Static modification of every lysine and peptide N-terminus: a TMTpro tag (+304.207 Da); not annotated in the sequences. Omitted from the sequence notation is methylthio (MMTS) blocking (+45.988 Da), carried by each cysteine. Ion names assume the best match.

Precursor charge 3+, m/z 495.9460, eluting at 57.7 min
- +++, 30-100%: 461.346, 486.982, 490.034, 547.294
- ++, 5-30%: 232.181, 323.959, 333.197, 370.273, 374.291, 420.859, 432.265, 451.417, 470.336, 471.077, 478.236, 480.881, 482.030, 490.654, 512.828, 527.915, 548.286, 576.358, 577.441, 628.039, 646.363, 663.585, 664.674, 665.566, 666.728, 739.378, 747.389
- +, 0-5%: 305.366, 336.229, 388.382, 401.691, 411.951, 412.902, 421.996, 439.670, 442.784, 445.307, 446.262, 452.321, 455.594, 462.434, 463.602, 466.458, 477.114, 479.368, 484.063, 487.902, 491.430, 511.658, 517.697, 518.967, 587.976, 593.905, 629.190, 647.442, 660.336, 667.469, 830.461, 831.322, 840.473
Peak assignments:
333.197  y3
432.265  y4
547.294  y5
646.363  y6
747.389  y7
576.358  b3
840.473  b5
Sequences that fit:
- VTAYTVDVTGR (prob. 0.90)
Mods: only the fixed ones; Calculated monoisotopic mass: 1484.8159 Da; Precursor error: +0.1 ppm; Source protein: Neuroblast differentiation-associated protein AHNAK (AHNAK, Q09666); Organism: Homo sapiens

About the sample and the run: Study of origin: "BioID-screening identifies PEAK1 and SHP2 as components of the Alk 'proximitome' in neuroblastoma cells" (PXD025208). Organism: Homo sapiens. The sample: strain: neuroblastoma cell line expressing inducible ALK-BirA*; material: cells; extract: streptavidin pull-down of biotinylated proteins. Enzymatic digestion was performed using trypsin. MS2 spectra: CID, acquired on Orbitrap Fusion Lumos.